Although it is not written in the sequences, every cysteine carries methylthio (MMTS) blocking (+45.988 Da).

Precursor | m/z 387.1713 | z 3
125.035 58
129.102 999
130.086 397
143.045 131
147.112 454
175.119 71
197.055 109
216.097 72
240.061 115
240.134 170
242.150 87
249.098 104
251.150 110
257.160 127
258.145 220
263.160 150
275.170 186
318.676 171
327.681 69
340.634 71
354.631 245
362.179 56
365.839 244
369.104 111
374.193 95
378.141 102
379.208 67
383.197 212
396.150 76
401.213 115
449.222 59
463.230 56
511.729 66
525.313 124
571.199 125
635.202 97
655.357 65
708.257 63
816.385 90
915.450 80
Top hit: M[Oxidation]DNEEHLQK (confidence 99%)
Modifications: oxidation on M1
Formula: C46H74N14O19S
Calculated monoisotopic mass: 1158.4975 Da
Assigned peaks:
125.035 58 none
129.102 999 y1-H2O
130.086 397 y1-NH3
143.045 131 none
147.112 454 y1
175.119 71 none
197.055 109 none
216.097 72 none
240.061 115 none
240.134 170 none
242.150 87 none
249.098 104 none
251.150 110 none
257.160 127 y2-H2O
258.145 220 y2-NH3
263.160 150 y4(2+)
275.170 186 y2
318.676 171 y5-H2O(2+)
327.681 69 y5(2+)
340.634 71 none
354.631 245 none
362.179 56 none
365.839 244 precursor-CH4SO(3+)
369.104 111 none
374.193 95 none
378.141 102 internal EEH-H2O
379.208 67 internal HLQ
383.197 212 y6-H2O(2+)
396.150 76 internal EEH
401.213 115 none
449.222 59 y7(2+)
463.230 56 none
511.729 66 none
525.313 124 y4
571.199 125 b5-CH4SO
635.202 97 b5
655.357 65 none
708.257 63 b6-CH4SO
816.385 90 none
915.450 80 none

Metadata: The sample is from Marchantia polymorpha. The proteins were cleaved with trypsin. Note that the data were acquired on Orbitrap Exploris 480 with HCD fragmentation.